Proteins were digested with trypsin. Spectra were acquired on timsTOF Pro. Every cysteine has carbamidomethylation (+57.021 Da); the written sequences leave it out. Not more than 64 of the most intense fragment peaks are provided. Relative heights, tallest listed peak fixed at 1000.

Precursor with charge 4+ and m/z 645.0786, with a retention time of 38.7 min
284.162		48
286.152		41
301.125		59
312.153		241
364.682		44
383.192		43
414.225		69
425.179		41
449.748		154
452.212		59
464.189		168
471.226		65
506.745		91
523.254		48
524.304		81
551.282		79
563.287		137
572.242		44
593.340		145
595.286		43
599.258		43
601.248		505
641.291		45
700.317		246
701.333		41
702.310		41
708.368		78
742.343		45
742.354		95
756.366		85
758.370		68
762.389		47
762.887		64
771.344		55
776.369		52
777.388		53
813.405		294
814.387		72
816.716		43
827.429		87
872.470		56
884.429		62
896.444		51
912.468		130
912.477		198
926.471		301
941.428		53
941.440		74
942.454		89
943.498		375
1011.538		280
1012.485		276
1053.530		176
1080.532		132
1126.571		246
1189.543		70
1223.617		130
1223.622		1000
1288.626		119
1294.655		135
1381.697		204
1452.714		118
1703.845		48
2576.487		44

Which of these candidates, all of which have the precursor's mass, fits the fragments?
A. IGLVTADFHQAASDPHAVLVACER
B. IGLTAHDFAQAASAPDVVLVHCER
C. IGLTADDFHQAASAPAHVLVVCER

Option B: IGLTAHDFAQAASAPDVVLVHCER. The matched b and y ions number 2 for A, 18 for B and 3 for C.

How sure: secure
Peak assignments: 286.152 y2-H2O; 301.125 y4++; 312.153 PDV internal; 383.192 APDV internal; 425.179 TAHD internal; 464.189 y3; 524.304 PDVVL internal; 551.282 y15+++; 563.287 b11++; 593.340 b6; 601.248 y4; 700.317 y5; 708.368 b7; 762.389 y14++; 762.887 y14++ iso1; 813.405 y6; 912.468 y7; 926.471 b9; 1011.538 y8; 1126.571 y9; 1223.617 y23-H2O++; 1223.622 y10; 1294.655 y11; 1381.697 y12; 1452.714 y13